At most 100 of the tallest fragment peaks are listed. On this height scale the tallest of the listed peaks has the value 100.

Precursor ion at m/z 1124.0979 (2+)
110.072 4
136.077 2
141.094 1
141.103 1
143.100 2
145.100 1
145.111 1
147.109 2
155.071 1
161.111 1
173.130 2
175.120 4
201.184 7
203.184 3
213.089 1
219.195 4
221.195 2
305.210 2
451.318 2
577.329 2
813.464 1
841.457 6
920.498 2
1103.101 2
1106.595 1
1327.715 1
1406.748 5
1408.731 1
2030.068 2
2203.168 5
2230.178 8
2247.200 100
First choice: TVRQNLEPLFEQYINNLR - 60% or other - 40%
Precursor neutral mass: 2246.181 Da
Fragment matches:
m/z 175.120: y1
m/z 920.498: y7
m/z 1406.748: y11
m/z 841.457: b7
m/z 1327.715: b11
m/z 2030.068: y16-NH3
m/z 173.130: a2
m/z 813.464: a7
m/z 2247.200: parent
m/z 136.077: imm(Y)

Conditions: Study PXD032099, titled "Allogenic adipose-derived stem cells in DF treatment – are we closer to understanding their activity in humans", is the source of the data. Source species: Homo sapiens. Experimental condition: material: wound scraping; clinical group: neuropathic diabetic foot ulcer. The proteins were cleaved with trypsin. MS used: Q Exactive. Peaks come from MaxQuant's processed lists, in which most multiply charged fragments are given as 1+.